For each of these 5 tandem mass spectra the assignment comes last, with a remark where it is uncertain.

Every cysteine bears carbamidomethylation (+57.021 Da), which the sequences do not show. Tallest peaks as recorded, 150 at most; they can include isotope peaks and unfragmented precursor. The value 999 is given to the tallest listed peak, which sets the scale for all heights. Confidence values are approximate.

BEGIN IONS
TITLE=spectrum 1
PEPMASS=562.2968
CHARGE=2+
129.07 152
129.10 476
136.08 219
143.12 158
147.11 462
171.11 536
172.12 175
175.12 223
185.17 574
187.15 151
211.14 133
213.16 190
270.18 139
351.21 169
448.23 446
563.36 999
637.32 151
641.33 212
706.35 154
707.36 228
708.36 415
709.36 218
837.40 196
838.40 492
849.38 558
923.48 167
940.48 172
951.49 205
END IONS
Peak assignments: none
Proposed sequence: unknown
Neutral mass: 1122.579 Da

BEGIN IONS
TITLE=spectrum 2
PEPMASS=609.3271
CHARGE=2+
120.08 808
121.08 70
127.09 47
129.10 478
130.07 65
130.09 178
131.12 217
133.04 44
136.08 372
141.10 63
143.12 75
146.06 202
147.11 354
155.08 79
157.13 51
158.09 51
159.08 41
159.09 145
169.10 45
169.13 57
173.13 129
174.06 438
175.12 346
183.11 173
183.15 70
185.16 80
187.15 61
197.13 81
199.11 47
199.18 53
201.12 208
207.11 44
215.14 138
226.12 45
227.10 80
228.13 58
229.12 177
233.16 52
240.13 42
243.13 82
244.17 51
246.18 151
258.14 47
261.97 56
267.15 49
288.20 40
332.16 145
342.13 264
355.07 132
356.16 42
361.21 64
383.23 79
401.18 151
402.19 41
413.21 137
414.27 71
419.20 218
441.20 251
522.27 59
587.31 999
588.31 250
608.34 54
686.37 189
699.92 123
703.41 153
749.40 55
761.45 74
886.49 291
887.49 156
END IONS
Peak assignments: none
Proposed sequence: no confident match
Neutral mass: 1216.640 Da

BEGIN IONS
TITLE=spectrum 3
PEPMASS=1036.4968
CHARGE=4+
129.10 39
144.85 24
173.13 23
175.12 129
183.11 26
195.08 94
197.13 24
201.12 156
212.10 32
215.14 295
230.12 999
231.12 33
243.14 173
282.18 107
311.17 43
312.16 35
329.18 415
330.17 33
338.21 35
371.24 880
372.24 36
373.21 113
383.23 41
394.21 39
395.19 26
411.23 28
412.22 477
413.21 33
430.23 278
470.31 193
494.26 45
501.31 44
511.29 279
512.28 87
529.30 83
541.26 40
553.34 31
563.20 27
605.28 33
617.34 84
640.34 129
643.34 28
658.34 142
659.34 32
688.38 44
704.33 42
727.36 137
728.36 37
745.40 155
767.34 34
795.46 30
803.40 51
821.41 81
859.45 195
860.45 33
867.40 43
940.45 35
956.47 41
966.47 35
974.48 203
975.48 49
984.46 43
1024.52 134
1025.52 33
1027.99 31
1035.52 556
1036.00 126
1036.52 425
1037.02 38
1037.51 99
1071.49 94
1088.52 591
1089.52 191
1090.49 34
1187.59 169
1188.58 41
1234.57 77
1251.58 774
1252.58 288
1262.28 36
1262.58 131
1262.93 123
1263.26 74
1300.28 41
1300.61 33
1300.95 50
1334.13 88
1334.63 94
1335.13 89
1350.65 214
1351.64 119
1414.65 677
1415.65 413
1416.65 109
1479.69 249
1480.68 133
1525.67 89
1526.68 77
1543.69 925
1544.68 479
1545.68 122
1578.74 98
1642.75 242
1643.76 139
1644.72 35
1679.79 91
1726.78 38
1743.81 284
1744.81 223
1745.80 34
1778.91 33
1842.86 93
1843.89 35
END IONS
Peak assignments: none
Proposed sequence: no confident match
Neutral mass: 4141.958 Da

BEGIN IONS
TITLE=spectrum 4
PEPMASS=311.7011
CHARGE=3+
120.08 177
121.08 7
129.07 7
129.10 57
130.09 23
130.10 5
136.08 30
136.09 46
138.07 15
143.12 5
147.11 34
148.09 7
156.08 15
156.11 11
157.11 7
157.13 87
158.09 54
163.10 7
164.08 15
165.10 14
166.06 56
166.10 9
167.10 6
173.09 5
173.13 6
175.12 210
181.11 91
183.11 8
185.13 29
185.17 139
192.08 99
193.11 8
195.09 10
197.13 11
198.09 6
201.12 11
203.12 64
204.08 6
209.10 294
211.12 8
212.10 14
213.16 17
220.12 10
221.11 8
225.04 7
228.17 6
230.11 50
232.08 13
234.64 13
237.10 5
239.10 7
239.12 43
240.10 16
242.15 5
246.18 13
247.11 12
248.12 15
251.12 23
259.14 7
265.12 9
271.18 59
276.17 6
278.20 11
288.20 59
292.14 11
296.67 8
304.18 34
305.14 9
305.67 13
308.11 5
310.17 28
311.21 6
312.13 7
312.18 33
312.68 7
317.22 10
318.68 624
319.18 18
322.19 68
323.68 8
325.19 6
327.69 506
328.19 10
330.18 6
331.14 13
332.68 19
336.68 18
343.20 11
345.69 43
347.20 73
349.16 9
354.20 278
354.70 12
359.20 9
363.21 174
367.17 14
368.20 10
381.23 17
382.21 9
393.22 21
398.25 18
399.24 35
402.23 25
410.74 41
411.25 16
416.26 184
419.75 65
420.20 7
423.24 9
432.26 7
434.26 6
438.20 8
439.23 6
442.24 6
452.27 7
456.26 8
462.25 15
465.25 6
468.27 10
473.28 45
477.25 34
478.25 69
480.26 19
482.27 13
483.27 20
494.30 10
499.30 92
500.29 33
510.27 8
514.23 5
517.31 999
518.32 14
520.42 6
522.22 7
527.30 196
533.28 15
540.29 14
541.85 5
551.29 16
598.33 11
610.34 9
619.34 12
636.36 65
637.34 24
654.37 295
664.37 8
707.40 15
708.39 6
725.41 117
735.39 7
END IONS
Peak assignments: none
Proposed sequence: unidentified
Neutral mass: 932.081 Da

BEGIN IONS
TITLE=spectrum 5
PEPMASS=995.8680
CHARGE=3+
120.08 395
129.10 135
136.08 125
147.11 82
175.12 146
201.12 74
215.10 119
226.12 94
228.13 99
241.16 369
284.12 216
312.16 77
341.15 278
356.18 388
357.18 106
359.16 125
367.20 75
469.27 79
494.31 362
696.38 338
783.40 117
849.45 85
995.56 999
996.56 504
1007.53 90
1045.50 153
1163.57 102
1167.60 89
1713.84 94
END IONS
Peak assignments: none
Proposed sequence: not identified
Neutral mass: 2984.582 Da

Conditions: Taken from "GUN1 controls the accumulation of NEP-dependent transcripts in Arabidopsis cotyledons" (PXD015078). Sample from Arabidopsis thaliana. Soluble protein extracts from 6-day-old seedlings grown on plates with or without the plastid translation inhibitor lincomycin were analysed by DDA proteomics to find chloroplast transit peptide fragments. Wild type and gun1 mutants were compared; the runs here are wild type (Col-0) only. The digesting enzyme was trypsin. The instrument was Q Exactive.